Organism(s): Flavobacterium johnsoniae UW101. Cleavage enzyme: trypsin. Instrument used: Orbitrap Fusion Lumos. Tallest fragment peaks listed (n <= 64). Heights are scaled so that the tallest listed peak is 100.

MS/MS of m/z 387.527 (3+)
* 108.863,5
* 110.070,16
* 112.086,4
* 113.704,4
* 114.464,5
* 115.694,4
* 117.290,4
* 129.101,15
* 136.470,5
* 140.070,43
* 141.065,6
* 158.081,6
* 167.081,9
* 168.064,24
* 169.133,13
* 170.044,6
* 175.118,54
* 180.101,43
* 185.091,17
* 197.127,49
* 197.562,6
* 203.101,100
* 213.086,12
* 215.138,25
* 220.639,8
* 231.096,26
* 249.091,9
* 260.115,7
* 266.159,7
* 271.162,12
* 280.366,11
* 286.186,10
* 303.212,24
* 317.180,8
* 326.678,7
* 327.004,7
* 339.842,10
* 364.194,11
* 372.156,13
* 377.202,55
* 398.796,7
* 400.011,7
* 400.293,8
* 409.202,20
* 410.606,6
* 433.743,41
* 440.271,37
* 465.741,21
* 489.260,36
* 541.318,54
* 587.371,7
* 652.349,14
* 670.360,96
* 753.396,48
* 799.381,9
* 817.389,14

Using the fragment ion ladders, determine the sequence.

The precursor at m/z 387.527 with charge 3+ has a neutral mass of 1159.559 Da.

y series (read from the C-terminus; start 19.018, water plus a proton):
y1 175.118: +156.100 = R
y2 303.212: +128.094 = K
y3 440.271: +137.059 = H
y4 541.318: +101.047 = T
y5 670.360: +129.042 = E
y6 817.389: +147.029 = M(+15.99)
Last y -> MH+ (whole peptide): 343.18 = a gap of unknown composition

The steps fix [343.18]M[Oxidation]ETHKR, where a mass stands for residues that they leave open.

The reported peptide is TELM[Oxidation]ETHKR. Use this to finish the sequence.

Gap 343.18 -> TEL (343.174)
The peptide's calculated mass is 1159.566 Da.

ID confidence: 99%
Annotated peaks: y1 = 175.118, y2 = 303.212, y3 = 440.271, y3++ = 220.639, y4 = 541.318, y4++ = 271.162, y5 = 670.360, y6 = 817.389, y6++ = 409.202, y7++ = 465.741, b2 = 231.096, y2-NH3 = 286.186, y5-H2O = 652.349, y5-H2O++ = 326.678, y6-CH4SO = 753.396, y6-H2O = 799.381, y6-CH4SO++ = 377.202, y7-CH4SO++ = 433.743, b2-H2O = 213.086, a2 = 203.101, internal HK = 266.159, imm. H = 110.070, imm. R-NH3 = 112.086